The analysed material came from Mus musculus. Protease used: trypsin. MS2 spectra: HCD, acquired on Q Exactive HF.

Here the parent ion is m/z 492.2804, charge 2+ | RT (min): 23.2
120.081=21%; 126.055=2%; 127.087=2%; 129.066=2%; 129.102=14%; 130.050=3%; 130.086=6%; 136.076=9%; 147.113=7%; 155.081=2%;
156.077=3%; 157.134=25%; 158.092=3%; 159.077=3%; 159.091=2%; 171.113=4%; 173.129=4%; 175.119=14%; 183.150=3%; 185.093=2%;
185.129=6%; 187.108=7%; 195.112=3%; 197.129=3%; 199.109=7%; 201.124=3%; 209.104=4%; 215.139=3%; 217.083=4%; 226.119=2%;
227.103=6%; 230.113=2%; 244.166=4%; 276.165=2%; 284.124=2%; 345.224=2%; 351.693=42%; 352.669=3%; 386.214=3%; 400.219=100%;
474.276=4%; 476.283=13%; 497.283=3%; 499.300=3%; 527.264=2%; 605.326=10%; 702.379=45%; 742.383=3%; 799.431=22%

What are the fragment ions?
y1 +R 175.119; y2 +T 276.165; y4 +SL 476.283; y5 +E 605.326; y6 +P 702.379; y6++ 351.693; y7 +P 799.431; y7++ 400.219; b2 +AI 185.129; y1-NH3 158.092; a2 157.134; int SL-CO 173.129; int PP 195.112; int LT-H2O 197.129; int PE-CO 199.109; int SL 201.124; int LT 215.139; int ES 217.083; int PE 227.103

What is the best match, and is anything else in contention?
AIPPESLTR (prob. 99%)

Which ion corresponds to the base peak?
m/z 400.219 is assigned as y7++, that is, the last 7 residues (PPESLTR), charge 2+.

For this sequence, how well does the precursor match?
Using the theoretical m/z of 492.2796, one obtains an error of +1.5 ppm.

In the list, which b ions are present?
b2.